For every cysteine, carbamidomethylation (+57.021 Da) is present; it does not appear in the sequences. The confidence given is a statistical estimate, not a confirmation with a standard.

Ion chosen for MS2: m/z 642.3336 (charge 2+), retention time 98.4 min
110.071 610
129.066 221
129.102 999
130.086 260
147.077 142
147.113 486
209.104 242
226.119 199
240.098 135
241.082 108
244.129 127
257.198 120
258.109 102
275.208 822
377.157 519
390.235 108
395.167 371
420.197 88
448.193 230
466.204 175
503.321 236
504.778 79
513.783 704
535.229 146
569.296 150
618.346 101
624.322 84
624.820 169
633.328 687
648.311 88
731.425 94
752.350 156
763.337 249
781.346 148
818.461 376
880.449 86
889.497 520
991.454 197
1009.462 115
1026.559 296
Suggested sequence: EQHASLDLDKK [firm]
Modified residues: none
Chemical formula: C54H90N16O20
Theoretical neutral mass: 1282.6517 Da
Intensity explained: 89%
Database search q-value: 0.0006
Source protein: Large ribosomal subunit protein bL9 (rplI, A0AB37UXW9)
Residues: 105-115
Neutral mass: 1282.653 Da
Order not shown by the fragments: E1-Q2
What each peak is:
110.07 imm(H)
129.10 y1-H2O
130.09 y1-NH3
147.11 y1
209.10 HA internal
240.10 b2-H2O
241.08 b2-NH3
244.13 DK internal
257.20 y2-H2O
258.11 b2
275.21 y2
377.16 b3-H2O
390.24 y3
395.17 b3
448.19 b4-H2O
466.20 b4
503.32 y4
504.78 y9-H2O++
513.78 y9++
535.23 b5-H2O
569.30 y10-NH3++
618.35 y5
633.33 p-H2O++
648.31 b6-H2O
731.43 y6
763.34 b7-H2O
781.35 b7
818.46 y7
889.50 y8
991.45 b9-H2O
1009.46 b9
1026.56 y9

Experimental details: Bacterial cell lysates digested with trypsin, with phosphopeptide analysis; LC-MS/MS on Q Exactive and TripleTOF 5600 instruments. Sample conditions: organism: Helicobacter pylori. Proteins were proteolysed with trypsin.